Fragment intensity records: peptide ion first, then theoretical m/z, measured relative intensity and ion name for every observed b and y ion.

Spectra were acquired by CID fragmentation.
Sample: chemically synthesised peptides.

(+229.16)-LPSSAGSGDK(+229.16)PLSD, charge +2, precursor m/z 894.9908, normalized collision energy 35
343.254=0.28 <b1>
431.214=0.04 <y4>
527.339=0.03 <b3>
614.371=0.07 <b4>
679.888=0.38 <b10(2+)>
685.408=0.06 <b5>
723.867=0.17 <y13(2+)>
728.414=0.03 <b11(2+)>
742.430=0.04 <b6>
784.956=0.23 <b12(2+)>
788.472=1.00 <y5>
828.472=0.22 <b13(2+)>
829.462=0.07 <b7>
903.498=0.03 <y6>
960.520=0.06 <y7>
1001.510=0.98 <b9>
1047.552=0.05 <y8>
1104.573=0.12 <y9>
1175.611=0.04 <y10>
1262.643=0.06 <y11>
1349.675=0.02 <y12>
1358.768=0.04 <b10>
1446.727=0.59 <y13>

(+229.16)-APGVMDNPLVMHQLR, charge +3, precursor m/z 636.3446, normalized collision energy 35
277.164=0.05 <y4(2+)>
288.203=0.05 <y2>
301.207=0.09 <b1>
342.684=0.04 <y5(2+)>
392.218=0.05 <y6(2+)>
398.260=0.02 <b2>
416.262=0.12 <y3>
448.760=0.05 <y7(2+)>
455.282=0.04 <b3>
497.287=0.33 <y8(2+)>
553.320=0.38 <y4>
554.350=1.00 <b4>
611.822=0.13 <y10(2+)>
684.361=0.62 <y5>
685.390=0.32 <b5>
746.386=0.05 <b12(2+)>
755.387=0.02 <y13(2+)>
783.429=0.52 <y6>
800.417=0.30 <b6>
803.913=0.09 <y14(2+)>
810.415=0.11 <b13(2+)>
866.957=0.12 <b14(2+)>
896.513=0.13 <y7>
914.460=0.54 <b7>
993.566=0.16 <y8>
1107.609=0.04 <y9>
1124.597=0.03 <b9>
1223.666=0.03 <b10>
1354.706=0.02 <b11>

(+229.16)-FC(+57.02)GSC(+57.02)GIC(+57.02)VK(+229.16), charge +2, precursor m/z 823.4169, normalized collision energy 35
376.276=0.71 <y1>
377.239=0.27 <b1>
475.344=0.29 <y2>
537.269=0.40 <b2>
594.291=0.15 <b3>
635.375=1.00 <y3>
681.323=0.33 <b4>
748.459=0.18 <y4>
805.480=0.83 <y5>
841.353=0.23 <b5>
898.375=0.46 <b6>
965.511=0.29 <y6>
1011.459=0.60 <b7>
1052.543=0.28 <y7>
1109.564=0.43 <y8>
1171.490=0.48 <b8>
1269.595=0.73 <y9>
1270.558=0.61 <b9>

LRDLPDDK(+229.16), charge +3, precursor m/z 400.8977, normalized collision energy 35
193.113=0.02 <b3(2+)>
246.155=0.29 <y2(2+)>
249.655=0.02 <b4(2+)>
270.192=0.02 <b2>
298.182=0.39 <b5(2+)>
352.195=0.53 <y4(2+)>
355.695=0.59 <b6(2+)>
376.276=0.44 <y1>
385.219=0.05 <b3>
413.209=0.30 <b7(2+)>
491.303=0.45 <y2>
498.303=1.00 <b4>
544.301=0.01 <y7(2+)>
606.330=0.25 <y3>
710.383=0.14 <b6>

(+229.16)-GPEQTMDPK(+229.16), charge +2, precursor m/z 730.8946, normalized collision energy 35
376.276=0.05 <y1>
473.328=0.91 <y2>
474.755=0.15 <y6(2+)>
513.287=0.04 <b3>
588.355=0.01 <y3>
641.346=0.02 <b4>
742.393=0.01 <b5>
873.434=0.02 <b6>
948.502=0.01 <y6>
988.461=1.00 <b7>
1174.598=0.01 <y8>

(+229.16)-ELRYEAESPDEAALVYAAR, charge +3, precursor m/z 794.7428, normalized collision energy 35
314.703=0.07 <b3(2+)>
317.193=0.02 <y3>
359.213=0.08 <b1>
396.234=0.02 <b4(2+)>
460.756=0.24 <b5(2+)>
472.297=0.04 <b2>
480.257=0.15 <y4>
482.267=0.04 <y9(2+)>
496.274=0.11 <b6(2+)>
560.795=0.59 <b7(2+)>
579.325=0.23 <y5>
588.306=0.04 <y11(2+)>
604.311=0.32 <b8(2+)>
628.398=0.02 <b3>
631.822=0.02 <y12(2+)>
652.838=0.04 <b9(2+)>
692.409=0.27 <y6>
696.344=0.01 <y13(2+)>
710.351=1.00 <b10(2+)>
763.446=0.35 <y7>
774.873=0.30 <b11(2+)>
796.384=0.02 <y15(2+)>
810.391=0.25 <b12(2+)>
834.483=0.33 <y8>
845.910=0.53 <b13(2+)>
902.452=0.59 <b14(2+)>
920.504=0.05 <b5>
951.986=0.17 <b15(2+)>
955.966=0.01 <y17(2+)>
963.526=0.67 <y9>
991.541=0.03 <b6>
1012.508=0.28 <y18(2+)>
1033.518=0.11 <b16(2+)>
1069.036=0.05 <b17(2+)>
1078.553=0.13 <y10>
1104.555=0.12 <b18(2+)>
1120.584=0.10 <b7>
1175.605=0.28 <y11>
1207.616=0.09 <b8>
1262.638=0.22 <y12>
1391.680=0.03 <y13>
1419.695=0.01 <b10>
1462.717=0.06 <y14>
1754.823=0.01 <y16>

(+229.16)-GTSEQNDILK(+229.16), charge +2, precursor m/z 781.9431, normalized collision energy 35
287.192=0.02 <b1>
376.276=0.27 <y1>
388.239=0.04 <b2>
475.271=0.04 <b3>
489.360=0.18 <y2>
602.444=0.72 <y3>
604.314=0.17 <b4>
717.471=0.08 <y4>
732.373=0.11 <b5>
831.514=0.10 <y5>
846.415=0.08 <b6>
959.572=0.12 <y6>
961.442=1.00 <b7>
1074.526=0.23 <b8>
1088.615=0.05 <y7>
1175.647=0.10 <y8>
1187.611=0.27 <b9>
1276.695=0.04 <y9>

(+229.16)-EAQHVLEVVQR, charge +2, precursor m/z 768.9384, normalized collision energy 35
303.178=0.10 <y2>
359.213=0.47 <b1>
397.722=0.36 <b5(2+)>
402.246=0.24 <y3>
430.250=0.32 <b2>
454.264=0.21 <b6(2+)>
490.288=0.03 <y8(2+)>
501.314=0.83 <y4>
518.785=0.90 <b7(2+)>
554.317=0.13 <y9(2+)>
558.308=0.82 <b3>
568.319=0.57 <b8(2+)>
589.836=0.06 <y10(2+)>
617.853=0.13 <b9(2+)>
630.357=0.29 <y5>
681.883=0.18 <b10(2+)>
695.367=0.81 <b4>
743.441=0.76 <y6>
794.436=0.63 <b5>
842.509=0.56 <y7>
907.520=0.37 <b6>
979.568=1.00 <y8>
1036.562=0.82 <b7>
1107.627=0.44 <y9>
1135.631=0.34 <b8>
1178.664=0.70 <y10>
1234.699=0.28 <b9>
1362.758=0.29 <b10>

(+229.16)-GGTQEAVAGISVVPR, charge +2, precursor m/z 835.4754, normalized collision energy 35
272.172=0.16 <y2>
287.192=0.08 <b1>
344.213=0.08 <b2>
371.240=0.13 <y3>
445.261=0.19 <b3>
470.309=0.08 <y4>
557.341=0.41 <y5>
573.319=0.36 <b4>
670.425=0.11 <y6>
702.362=0.91 <b5>
727.446=0.50 <y7>
773.399=0.96 <b6>
798.483=0.84 <y8>
872.468=0.90 <b7>
897.552=0.41 <y9>
943.505=0.49 <b8>
968.589=1.00 <y10>
1000.526=0.56 <b9>
1097.631=0.36 <y11>
1113.610=0.39 <b10>
1200.642=0.16 <b11>
1225.690=0.19 <y12>
1299.711=0.12 <b12>
1326.738=0.11 <y13>
1383.759=0.16 <y14>
1398.779=0.39 <b13>
1495.832=0.11 <b14>

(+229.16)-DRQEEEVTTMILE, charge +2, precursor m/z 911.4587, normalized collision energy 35
345.197=0.12 <b1>
508.746=0.02 <b6(2+)>
558.280=0.04 <b7(2+)>
608.804=0.06 <b8(2+)>
629.357=0.02 <b3>
659.328=0.24 <b9(2+)>
707.364=0.06 <y6>
724.848=0.51 <b10(2+)>
739.364=0.02 <y12(2+)>
758.399=0.04 <b4>
781.390=1.00 <b11(2+)>
806.433=0.07 <y7>
837.932=0.75 <b12(2+)>
887.442=0.04 <b5>
1016.485=0.04 <b6>
1115.553=0.05 <b7>
1216.601=0.02 <b8>
1317.648=0.01 <b9>
1448.689=0.05 <b10>
1477.720=0.08 <y12>
1561.773=0.02 <b11>

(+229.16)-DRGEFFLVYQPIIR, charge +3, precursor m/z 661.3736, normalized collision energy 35
251.153=0.02 <b2(2+)>
279.664=0.01 <b3(2+)>
288.203=0.02 <y2>
344.185=0.16 <b4(2+)>
345.197=0.08 <b1>
395.235=0.02 <y6(2+)>
401.287=0.04 <y3>
417.719=0.07 <b5(2+)>
444.769=0.02 <y7(2+)>
491.253=0.46 <b6(2+)>
498.340=0.48 <y4>
501.298=0.04 <b2>
547.795=1.00 <b7(2+)>
558.320=0.05 <b3>
574.845=0.04 <y9(2+)>
597.329=0.71 <b8(2+)>
626.398=0.36 <y5>
648.379=0.11 <y10(2+)>
678.861=0.29 <b9(2+)>
687.362=0.14 <b4>
712.900=0.01 <y11(2+)>
741.411=0.02 <y12(2+)>
742.890=0.73 <b10(2+)>
789.462=0.60 <y6>
791.417=0.22 <b11(2+)>
819.462=0.10 <y13(2+)>
834.431=0.11 <b5>
847.959=0.09 <b12(2+)>
888.530=0.28 <y7>
904.501=0.13 <b13(2+)>
981.499=0.11 <b6>
1001.614=0.11 <y8>
1094.583=0.14 <b7>
1148.683=0.03 <y9>
1193.652=0.06 <b8>
1295.751=0.02 <y10>
1356.715=0.03 <b9>
1484.774=0.01 <b10>

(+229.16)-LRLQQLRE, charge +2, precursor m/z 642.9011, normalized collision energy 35
304.162=0.02 <y2>
343.254=0.09 <b1>
370.753=0.04 <b4(2+)>
417.246=0.05 <y3>
434.782=0.09 <b5(2+)>
471.778=0.04 <y7(2+)>
491.324=0.26 <b6(2+)>
499.355=0.15 <b2>
545.304=0.04 <y4>
569.375=1.00 <b7(2+)>
612.439=0.43 <b3>
673.363=0.04 <y5>
740.498=0.05 <b4>
786.447=0.17 <y6>
868.557=0.07 <b5>
942.548=0.05 <y7>
981.641=0.11 <b6>

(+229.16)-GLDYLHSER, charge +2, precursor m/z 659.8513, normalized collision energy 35
287.192=0.04 <b1>
304.162=0.02 <y2>
391.194=0.05 <y3>
400.276=0.07 <b2>
464.758=0.10 <b6(2+)>
508.274=0.05 <b7(2+)>
515.303=1.00 <b3>
516.759=0.02 <y8(2+)>
528.253=0.11 <y4>
572.795=0.09 <b8(2+)>
641.337=0.15 <y5>
678.366=0.10 <b4>
791.450=0.22 <b5>
804.400=0.97 <y6>
919.427=0.06 <y7>
928.509=0.13 <b6>
1015.541=0.04 <b7>
1032.511=0.02 <y8>
1144.584=0.14 <b8>